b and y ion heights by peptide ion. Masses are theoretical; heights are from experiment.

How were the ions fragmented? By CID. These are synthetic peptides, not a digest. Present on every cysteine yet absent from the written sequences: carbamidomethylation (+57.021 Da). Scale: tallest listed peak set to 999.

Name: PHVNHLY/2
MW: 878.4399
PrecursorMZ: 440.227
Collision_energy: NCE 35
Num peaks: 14
182.081 120 y1
235.119 300 b2
293.148 230 b5++
295.165 140 y2
334.187 30 b3
349.690 999 b6++
391.701 290 y6++
432.224 490 y3
448.230 10 b4
546.267 70 y4
585.289 440 b5
645.336 220 y5
698.373 130 b6
782.394 30 y6

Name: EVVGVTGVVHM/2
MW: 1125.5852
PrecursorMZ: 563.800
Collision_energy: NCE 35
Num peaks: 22
229.118 90 b2
287.117 80 y2
322.165 20 y6++
328.187 60 b3
385.208 60 b4
386.186 100 y3
400.210 10 y8++
449.744 360 y9++
484.277 170 b5
485.254 100 y4
489.274 110 b10++
499.279 50 y10++
542.276 420 y5
585.324 60 b6
642.346 40 b7
643.323 999 y6
741.414 30 b8
742.392 80 y7
799.413 360 y8
840.483 30 b9
898.482 260 y9
977.541 20 b10

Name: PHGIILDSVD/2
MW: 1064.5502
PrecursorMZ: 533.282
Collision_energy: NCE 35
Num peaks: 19
233.113 275 y2
235.119 75 b2
316.200 75 b6++
320.145 100 y3
373.713 225 b7++
405.224 175 b4
417.229 724 b8++
435.172 425 y4
466.764 999 b9++
484.756 350 y9++
518.309 899 b5
548.256 275 y5
631.393 799 b6
661.340 200 y6
746.420 524 b7
774.424 25 y7
831.446 50 y8
833.452 649 b8
932.520 300 b9